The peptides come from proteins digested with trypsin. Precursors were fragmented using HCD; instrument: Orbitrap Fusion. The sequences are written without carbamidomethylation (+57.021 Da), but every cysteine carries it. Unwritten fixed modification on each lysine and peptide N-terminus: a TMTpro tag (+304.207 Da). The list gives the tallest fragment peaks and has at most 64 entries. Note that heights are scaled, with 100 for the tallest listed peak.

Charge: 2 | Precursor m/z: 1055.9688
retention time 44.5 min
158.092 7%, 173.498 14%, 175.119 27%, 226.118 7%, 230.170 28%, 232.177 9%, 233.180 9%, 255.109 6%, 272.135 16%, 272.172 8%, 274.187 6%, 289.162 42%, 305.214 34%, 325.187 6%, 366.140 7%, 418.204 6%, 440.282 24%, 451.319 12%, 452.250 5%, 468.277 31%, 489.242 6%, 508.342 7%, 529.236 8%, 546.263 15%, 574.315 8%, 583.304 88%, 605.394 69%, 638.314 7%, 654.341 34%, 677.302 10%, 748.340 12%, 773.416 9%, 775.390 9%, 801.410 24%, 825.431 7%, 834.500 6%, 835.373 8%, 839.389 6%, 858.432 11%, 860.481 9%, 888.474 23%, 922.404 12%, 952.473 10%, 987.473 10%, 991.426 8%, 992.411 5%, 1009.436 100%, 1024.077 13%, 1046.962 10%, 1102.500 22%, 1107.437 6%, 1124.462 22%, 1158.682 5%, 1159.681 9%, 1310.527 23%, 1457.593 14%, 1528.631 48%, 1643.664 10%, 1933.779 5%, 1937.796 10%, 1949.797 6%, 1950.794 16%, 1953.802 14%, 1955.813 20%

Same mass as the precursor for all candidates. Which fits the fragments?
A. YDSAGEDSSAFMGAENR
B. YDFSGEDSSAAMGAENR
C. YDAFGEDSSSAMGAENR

(C)
b and y ion matches: 10 for A, 11 for B and 22 for C.

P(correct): 99%
Peak labels:
- 175.119: y1
- 289.162: y2
- 418.204: y3
- 489.242: y4
- 546.263: y5
- 677.302: y6
- 748.340: y7
- 835.373: y8
- 922.404: y9
- 1009.436: y10
- 1124.462: y11
- 1310.527: y13
- 1457.593: y14
- 1528.631: y15
- 1643.664: y16
- 468.277: b1
- 583.304: b2
- 654.341: b3
- 801.410: b4
- 858.432: b5
- 987.473: b6
- 1102.500: b7
- 158.092: y1-NH3
- 272.135: y2-NH3
- 529.236: y5-NH3
- 991.426: y10-H2O
- 992.411: y10-NH3
- 1107.437: y11-NH3
- 440.282: a1
- 773.416: a4
- 1046.962: precursor-H2O(2+)
- 305.214: cleaved tag